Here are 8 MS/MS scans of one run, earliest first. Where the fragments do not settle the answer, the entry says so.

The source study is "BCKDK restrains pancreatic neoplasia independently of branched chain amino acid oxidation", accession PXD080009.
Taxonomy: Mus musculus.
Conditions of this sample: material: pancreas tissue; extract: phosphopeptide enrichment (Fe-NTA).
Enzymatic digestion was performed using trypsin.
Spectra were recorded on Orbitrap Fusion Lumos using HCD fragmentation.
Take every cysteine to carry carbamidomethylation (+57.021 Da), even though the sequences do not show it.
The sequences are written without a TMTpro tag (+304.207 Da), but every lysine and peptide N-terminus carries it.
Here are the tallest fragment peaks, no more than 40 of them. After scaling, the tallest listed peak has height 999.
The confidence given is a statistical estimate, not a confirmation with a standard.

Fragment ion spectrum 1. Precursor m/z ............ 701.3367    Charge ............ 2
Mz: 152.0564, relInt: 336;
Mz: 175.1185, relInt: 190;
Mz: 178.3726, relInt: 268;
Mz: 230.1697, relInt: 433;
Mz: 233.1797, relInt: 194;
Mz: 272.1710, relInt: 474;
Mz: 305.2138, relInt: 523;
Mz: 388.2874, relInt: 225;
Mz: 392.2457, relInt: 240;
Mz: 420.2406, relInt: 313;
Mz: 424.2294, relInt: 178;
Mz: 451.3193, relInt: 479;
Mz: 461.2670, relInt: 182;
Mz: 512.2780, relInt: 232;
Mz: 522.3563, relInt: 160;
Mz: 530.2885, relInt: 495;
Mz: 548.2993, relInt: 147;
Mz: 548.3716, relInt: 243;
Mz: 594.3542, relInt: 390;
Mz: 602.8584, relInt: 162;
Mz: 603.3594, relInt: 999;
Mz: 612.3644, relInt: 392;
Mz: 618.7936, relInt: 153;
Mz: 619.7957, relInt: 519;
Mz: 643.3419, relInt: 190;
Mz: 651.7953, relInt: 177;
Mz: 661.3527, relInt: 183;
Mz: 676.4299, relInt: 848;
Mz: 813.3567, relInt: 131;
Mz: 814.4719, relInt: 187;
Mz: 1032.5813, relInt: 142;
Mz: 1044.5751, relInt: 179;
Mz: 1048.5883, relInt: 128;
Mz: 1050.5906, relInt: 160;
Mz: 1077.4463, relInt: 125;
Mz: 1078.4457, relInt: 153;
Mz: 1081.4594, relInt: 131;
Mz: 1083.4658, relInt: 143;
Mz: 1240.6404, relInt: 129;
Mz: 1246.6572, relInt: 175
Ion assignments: y1 451.32, y2 522.36, y4 676.43, b1 392.25, b2-98 461.27, whole tag 305.21
Call: SS[Phospho]S[Phospho]PGAK
Chance of being right: 98%
Close rivals: none close
Modified residues: phosphorylation on S2 and phosphorylation on S3; Theoretical neutral mass: 1400.6599 Da; Mass error: -0.8 ppm; Protein's organism: Mus musculus

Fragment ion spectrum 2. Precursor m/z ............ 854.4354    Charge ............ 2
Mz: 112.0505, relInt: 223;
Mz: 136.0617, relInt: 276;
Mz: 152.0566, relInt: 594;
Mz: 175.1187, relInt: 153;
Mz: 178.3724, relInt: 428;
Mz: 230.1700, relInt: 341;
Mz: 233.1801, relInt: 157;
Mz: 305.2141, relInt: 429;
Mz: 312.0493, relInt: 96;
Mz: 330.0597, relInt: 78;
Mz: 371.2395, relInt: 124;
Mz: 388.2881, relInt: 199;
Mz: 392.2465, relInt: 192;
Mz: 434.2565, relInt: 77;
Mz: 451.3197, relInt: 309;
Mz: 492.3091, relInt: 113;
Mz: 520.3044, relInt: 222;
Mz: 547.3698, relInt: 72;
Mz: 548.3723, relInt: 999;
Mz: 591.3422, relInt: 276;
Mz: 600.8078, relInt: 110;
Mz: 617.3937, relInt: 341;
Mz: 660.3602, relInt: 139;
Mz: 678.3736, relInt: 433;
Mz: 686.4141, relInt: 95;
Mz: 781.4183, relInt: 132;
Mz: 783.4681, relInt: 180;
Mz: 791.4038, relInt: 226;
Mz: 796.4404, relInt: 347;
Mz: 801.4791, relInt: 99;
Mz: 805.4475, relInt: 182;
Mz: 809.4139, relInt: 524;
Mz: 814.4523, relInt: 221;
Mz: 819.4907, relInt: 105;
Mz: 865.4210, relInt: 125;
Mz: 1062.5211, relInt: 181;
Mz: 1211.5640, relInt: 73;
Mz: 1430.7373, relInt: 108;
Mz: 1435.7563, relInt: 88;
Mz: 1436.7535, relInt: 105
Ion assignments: y1 451.32, y2 548.37, b1 392.25, b3 520.30, b4 591.34, b5 678.37, b6 809.41, y3-98 617.39, y5-98 801.48, b5-18 660.36, b6-18 791.40, b9-98 1062.52, a3 492.31, a6 781.42, prec-98^2 805.45, whole tag 305.21
Call: SGAASMPSS[Phospho]PK
Chance of being right: 95%
Close rivals: SGAASMPS[Phospho]SPK (5%)
Modified residues: phosphorylation on S9; Theoretical neutral mass: 1706.8560 Da; Mass error: +0.2 ppm; Protein's organism: Mus musculus

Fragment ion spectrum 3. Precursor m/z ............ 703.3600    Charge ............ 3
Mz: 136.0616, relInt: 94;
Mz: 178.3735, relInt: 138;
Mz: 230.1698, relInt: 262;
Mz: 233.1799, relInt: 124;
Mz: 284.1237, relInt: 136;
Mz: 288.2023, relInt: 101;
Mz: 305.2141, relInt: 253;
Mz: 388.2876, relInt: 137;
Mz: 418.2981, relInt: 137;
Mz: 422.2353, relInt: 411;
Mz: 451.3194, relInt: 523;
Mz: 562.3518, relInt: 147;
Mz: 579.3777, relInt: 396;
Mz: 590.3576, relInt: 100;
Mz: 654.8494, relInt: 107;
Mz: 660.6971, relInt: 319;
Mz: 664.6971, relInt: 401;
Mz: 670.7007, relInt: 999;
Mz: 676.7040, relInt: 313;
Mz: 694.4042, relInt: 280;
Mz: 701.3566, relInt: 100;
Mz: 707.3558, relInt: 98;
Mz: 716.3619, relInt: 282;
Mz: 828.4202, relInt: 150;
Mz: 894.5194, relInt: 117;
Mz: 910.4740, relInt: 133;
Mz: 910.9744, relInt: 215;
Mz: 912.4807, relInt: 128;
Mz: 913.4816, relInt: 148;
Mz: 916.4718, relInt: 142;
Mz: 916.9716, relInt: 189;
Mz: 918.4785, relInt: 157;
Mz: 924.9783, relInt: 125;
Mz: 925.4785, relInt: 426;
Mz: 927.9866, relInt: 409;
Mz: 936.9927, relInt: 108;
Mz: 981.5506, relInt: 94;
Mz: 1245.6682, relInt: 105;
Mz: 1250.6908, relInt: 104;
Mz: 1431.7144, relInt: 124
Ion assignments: y1 451.32, y2 579.38, y3 694.40, y5 894.52, y6 981.55, b2 590.36, y2-17 562.35, b5-98^2 422.24, b10-98 1431.71, b10-98^2 716.36, prec-98^3 670.70, whole tag 305.21
Call: ERPSS[Phospho]WSSLDQK
Chance of being right: 60%
Close rivals: ERPS[Phospho]SWSSLDQK (35%)
Protein's organism: Mus musculus

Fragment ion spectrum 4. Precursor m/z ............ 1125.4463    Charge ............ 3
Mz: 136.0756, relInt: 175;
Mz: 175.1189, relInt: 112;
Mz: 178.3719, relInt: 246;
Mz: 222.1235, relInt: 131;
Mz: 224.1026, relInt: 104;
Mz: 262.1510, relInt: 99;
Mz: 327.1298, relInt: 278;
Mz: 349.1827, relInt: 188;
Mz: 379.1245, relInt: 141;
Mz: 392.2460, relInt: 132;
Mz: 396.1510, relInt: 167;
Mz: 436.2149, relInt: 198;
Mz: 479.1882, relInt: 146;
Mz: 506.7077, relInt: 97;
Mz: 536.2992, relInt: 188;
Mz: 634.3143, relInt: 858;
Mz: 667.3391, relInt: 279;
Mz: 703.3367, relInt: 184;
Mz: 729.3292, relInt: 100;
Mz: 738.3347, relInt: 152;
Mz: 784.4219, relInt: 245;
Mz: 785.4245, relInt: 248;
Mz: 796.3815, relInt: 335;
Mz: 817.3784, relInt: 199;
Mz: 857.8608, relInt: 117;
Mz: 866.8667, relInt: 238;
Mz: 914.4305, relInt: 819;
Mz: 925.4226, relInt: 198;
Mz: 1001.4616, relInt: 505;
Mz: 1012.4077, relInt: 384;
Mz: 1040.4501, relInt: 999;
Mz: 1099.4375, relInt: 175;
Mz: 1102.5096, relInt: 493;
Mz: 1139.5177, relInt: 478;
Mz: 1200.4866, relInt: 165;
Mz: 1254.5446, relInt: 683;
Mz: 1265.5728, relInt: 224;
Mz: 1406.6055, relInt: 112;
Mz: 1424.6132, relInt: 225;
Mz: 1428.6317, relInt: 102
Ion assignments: y1 175.12, y2 262.15, y3 349.18, y4 436.21, y6 634.31, y9 1012.41, y9^2 506.71, y10 1099.44, y11 1200.49, b1 392.25, b3 536.30, b4 667.34, b5 796.38, b6 925.42, b7 1040.45, b8 1139.52, b9 1254.54, y7-98 703.34, y8-98 817.38, y9-98 914.43, y10-98 1001.46, y11-98 1102.51, y12-98 1265.57, y13-98 1428.63, b11-98 1424.61, int(PGGD) 327.13, immonium Y 136.08
Call: SGSMEEDVDTS[Phospho]PGGDYYTSPNS[Phospho]PTSSSR
Chance of being right: 95%
Close rivals: SGSMEEDVDT[Phospho]SPGGDYYTSPNS[Phospho]PTSSSR (5%)
Modified residues: phosphorylation on S11 and phosphorylation on S22; Theoretical neutral mass: 3373.3179 Da; Mass error: -0.3 ppm; Protein's organism: Mus musculus

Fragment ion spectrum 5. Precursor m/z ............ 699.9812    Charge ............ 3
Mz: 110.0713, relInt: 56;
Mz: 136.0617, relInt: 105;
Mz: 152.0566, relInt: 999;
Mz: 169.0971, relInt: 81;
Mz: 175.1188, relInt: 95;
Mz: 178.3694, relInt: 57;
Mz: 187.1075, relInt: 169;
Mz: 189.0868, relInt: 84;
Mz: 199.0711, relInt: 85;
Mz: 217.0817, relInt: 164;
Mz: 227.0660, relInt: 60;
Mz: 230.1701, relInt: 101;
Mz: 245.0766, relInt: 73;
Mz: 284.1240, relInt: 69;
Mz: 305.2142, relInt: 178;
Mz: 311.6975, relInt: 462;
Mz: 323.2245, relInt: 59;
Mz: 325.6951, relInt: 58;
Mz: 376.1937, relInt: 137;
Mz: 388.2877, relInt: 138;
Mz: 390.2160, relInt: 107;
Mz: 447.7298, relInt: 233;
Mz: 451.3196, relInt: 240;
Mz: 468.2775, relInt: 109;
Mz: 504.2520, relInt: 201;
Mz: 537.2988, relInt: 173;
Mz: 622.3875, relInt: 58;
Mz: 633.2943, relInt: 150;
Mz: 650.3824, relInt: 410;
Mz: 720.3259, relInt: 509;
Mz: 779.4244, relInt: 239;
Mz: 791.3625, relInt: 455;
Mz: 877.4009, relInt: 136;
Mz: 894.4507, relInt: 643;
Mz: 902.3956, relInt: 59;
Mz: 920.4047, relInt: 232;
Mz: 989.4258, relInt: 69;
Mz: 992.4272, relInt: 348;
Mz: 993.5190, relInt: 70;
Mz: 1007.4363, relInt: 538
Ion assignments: y1 175.12, y3 376.19, y4 504.25, y5 633.29, y6 720.33, y7 791.36, y8 920.40, y9 1007.44, b1 468.28, b4 877.40, b5 992.43, y8-18 902.40, y9-18 989.43, b2-98 537.30, b3-98 650.38, b4-98 779.42, b5-98 894.45, b6-98 993.52, int(VS-18) 169.10, int(VS) 187.11, int(SE-28) 189.09, int(SE-18) 199.07, int(SE) 217.08, int(ED-18) 227.07, int(ED) 245.08, whole tag 305.21
Call: YS[Phospho]LEDVSEASEQSNR
Chance of being right: 99%
Close rivals: none close
Modified residues: phosphorylation on S2; Theoretical neutral mass: 2096.9224 Da; Mass error: -0.3 ppm; Protein's organism: Mus musculus

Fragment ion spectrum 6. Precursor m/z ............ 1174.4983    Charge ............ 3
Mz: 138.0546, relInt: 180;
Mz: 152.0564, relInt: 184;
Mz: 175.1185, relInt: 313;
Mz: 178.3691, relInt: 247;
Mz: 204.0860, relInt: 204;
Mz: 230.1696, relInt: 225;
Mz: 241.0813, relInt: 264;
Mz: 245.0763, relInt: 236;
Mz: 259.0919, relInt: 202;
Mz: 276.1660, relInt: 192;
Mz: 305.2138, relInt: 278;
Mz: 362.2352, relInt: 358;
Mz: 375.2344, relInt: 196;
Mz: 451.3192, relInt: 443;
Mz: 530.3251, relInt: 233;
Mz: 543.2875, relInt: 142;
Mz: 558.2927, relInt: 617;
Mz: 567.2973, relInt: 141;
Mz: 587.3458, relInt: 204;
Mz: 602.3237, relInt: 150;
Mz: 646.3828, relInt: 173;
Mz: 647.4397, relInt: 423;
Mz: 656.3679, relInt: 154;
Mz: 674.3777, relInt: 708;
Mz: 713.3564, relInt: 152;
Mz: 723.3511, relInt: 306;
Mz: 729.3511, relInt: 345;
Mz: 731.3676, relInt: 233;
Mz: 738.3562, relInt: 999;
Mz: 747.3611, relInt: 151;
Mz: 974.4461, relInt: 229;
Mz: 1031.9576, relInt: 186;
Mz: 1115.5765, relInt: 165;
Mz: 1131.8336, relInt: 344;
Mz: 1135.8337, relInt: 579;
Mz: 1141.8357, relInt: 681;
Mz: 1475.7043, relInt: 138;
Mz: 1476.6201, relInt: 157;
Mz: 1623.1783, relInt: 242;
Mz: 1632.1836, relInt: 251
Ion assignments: y1 175.12, y2 276.17, y3 375.23, b1 362.24, b3 530.33, b4 587.35, b5 674.38, b12 1476.62, y6-98 602.32, y7-98 731.37, y10-98 1115.58, y10-98^2 558.29, y14-98 1475.70, y14-98^2 738.36, y18-98^2 974.45, y19-98^2 1031.96, b5-18 656.37, a5 646.38, prec-98^3 1141.84, int(EE-18) 241.08, int(ED) 245.08, int(EE) 259.09, whole tag 305.21
Call: GPAGSPCEEGDDVEEDGTSDLRDEASS[Phospho]VTR
Chance of being right: 65%
Close rivals: GPAGSPCEEGDDVEEDGTSDLRDEAS[Phospho]SVTR (25%)
Protein's organism: Mus musculus

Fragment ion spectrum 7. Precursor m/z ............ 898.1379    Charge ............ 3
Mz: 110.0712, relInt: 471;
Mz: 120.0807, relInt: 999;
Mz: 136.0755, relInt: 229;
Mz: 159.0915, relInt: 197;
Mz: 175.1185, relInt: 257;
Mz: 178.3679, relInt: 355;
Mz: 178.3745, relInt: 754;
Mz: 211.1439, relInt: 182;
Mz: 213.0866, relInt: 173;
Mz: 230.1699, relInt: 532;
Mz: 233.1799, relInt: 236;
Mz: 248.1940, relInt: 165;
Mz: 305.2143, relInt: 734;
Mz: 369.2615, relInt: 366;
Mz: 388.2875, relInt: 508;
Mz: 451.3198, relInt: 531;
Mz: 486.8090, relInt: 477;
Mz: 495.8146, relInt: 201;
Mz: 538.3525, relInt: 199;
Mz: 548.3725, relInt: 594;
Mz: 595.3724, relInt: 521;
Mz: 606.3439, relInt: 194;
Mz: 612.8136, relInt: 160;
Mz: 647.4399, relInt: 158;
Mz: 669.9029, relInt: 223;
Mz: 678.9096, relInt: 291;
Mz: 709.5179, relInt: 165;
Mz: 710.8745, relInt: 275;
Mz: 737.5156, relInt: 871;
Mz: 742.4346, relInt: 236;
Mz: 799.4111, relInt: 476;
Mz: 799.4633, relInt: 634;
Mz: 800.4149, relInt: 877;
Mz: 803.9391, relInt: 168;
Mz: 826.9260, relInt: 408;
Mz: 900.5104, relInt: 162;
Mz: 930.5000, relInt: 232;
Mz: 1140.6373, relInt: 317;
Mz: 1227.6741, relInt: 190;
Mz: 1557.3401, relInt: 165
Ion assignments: y1 451.32, y2 538.35, y3 595.37, y4 742.43, y5 799.46, y6 930.50, y8 1140.64, y9 1227.67, b1 737.52, b1^2 369.26, b4-98^2 495.81, a1 709.52, immonium F 120.08, whole tag 305.21
Call: KPSS[Phospho]PS[Phospho]LSPLMGFGSK
Chance of being right: 45%
Close rivals: KPSS[Phospho]PSLS[Phospho]PLMGFGSK (40%); KPS[Phospho]SPS[Phospho]LSPLMGFGSK (5%)
Protein's organism: Mus musculus

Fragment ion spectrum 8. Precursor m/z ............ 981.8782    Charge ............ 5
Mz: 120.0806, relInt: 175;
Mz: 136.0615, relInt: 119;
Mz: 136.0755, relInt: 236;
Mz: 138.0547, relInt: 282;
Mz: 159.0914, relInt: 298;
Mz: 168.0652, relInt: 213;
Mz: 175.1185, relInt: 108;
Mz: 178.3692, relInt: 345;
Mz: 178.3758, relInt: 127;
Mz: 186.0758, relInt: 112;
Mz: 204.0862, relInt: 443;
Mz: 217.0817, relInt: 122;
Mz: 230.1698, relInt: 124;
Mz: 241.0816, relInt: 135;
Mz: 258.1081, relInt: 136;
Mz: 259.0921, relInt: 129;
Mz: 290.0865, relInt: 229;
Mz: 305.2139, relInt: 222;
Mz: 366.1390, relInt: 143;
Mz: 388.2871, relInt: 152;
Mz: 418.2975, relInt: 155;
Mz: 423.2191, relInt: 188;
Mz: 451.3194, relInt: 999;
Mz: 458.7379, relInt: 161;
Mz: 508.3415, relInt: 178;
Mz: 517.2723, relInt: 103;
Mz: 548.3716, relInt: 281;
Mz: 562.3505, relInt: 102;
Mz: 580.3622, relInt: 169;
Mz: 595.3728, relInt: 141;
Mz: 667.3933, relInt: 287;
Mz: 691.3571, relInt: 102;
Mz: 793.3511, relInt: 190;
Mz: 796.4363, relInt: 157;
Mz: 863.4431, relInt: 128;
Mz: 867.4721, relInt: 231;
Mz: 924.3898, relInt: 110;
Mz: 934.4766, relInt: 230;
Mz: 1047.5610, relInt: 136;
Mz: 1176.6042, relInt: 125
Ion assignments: y1 451.32, y2 580.36, y3 667.39, y4 796.44, y5 867.47, b3 691.36, b5 863.44, b6 934.48, b7 1047.56, b8 1176.60, y2-18 562.35, immonium Y 136.08, immonium W 159.09, whole tag 305.21
Call: QEEATALEEDS[Phospho]TDWEKELQQELQEYEVVAESEK
Chance of being right: 55%
Close rivals: QEEATALEEDST[Phospho]DWEKELQQELQEYEVVAESEK (25%); QEEATALEEDSTDWEKELQQELQEY[Phospho]EVVAESEK (10%)
Protein's organism: Mus musculus